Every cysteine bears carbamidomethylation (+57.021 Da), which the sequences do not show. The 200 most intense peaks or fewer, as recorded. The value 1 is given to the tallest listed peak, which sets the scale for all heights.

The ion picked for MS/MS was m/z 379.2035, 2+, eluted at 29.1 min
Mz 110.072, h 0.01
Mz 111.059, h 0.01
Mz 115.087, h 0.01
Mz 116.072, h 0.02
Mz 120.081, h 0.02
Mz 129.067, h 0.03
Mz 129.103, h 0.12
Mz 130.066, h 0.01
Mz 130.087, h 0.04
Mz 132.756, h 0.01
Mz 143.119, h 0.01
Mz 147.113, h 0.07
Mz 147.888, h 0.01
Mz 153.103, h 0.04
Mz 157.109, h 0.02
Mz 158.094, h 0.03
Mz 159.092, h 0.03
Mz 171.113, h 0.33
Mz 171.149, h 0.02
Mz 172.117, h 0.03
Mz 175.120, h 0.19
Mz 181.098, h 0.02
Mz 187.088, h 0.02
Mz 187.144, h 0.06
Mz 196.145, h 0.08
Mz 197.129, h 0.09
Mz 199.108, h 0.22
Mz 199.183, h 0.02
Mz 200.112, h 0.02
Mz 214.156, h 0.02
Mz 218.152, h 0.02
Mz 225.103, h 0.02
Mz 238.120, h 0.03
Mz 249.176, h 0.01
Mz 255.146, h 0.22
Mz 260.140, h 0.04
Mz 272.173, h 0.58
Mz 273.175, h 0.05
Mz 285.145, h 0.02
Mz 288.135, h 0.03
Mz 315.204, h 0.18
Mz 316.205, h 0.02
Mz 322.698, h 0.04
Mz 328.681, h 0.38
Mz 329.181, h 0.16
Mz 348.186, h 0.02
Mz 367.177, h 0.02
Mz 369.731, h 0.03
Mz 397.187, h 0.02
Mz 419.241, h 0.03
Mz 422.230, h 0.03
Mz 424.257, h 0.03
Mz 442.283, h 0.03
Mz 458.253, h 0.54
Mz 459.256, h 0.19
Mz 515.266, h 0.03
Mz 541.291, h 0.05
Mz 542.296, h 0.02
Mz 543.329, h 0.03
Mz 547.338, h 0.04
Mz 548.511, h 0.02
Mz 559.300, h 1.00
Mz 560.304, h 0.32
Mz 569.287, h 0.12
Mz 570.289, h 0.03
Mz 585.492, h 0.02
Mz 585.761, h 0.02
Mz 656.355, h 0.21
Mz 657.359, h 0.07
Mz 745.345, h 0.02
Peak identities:
175.120,y1 +R
272.173,y2 +P
458.253,y3 +W
559.300,y4 +T
656.355,y5 +P
328.681,y5++
199.108,b2 +TP
157.109,y1-H2O
158.094,y1-NH3
255.146,y2-NH3
541.291,y4-H2O
181.098,b2-H2O
171.113,a2
260.140,TW-CO internal
288.135,TW internal
159.092,Imm-W
172.117,a2 M+1
200.112,b2 M+1
273.175,y2 M+1
329.181,y5++ M+1
459.256,y3 M+1
542.296,y4-H2O M+1
560.304,y4 M+1
657.359,y5 M+1
Best candidate: TPTWPR [confident]
Theoretical neutral mass: 756.3919 Da | Precursor error: +0.8 ppm | Backbone bonds with an ion: 5 of 5 | Protein's organism: Homo sapiens | Observed mass: 756.392 Da | Residues whose order the peaks leave open: none

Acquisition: Species sampled: Homo sapiens. Peptide fragmentation: HCD.